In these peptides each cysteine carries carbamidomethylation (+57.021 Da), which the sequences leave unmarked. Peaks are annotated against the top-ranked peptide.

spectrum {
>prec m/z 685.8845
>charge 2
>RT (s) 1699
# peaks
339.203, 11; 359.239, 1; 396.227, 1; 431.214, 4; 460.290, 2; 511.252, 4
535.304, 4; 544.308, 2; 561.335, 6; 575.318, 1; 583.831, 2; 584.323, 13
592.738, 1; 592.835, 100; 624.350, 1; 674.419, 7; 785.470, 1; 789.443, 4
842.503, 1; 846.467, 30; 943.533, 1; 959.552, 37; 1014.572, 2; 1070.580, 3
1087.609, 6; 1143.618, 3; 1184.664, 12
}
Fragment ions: 592.835 (y11^2+), 959.552 (y9), 846.467 (y8), 584.323 (y11-NH3^2+), 1184.664 (y11), 339.203 (int(PQL)), 674.419 (y6), 1087.609 (y10), 561.335 (y5), 789.443 (y7), 511.252 (int(PQLGD)), 535.304 (y10-H2O^2+), 431.214 (int(DITT)), 1070.580 (y10-NH3), 544.308 (y10^2+), 460.290 (y4), 583.831 (y11-H2O^2+), 359.239 (y3), 396.227 (int(PQLG))
First choice: SVPQLGDITTAIR
Confidence: 0.99
Molecular formula: C59H103N17O20
Theoretical neutral mass: 1369.7565 Da
Precursor mass error: -1.5 ppm
Taxon: Myxococcus xanthus
Cleavage: one end was not made by the enzyme

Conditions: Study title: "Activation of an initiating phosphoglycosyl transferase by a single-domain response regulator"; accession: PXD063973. The specimen is from Myxococcus xanthus DK 1622. Conditions of this sample: strain: DK1622 background; material: cells. The enzyme used for digestion was trypsin. Spectra from Orbitrap Exploris 480, fragmentation method HCD.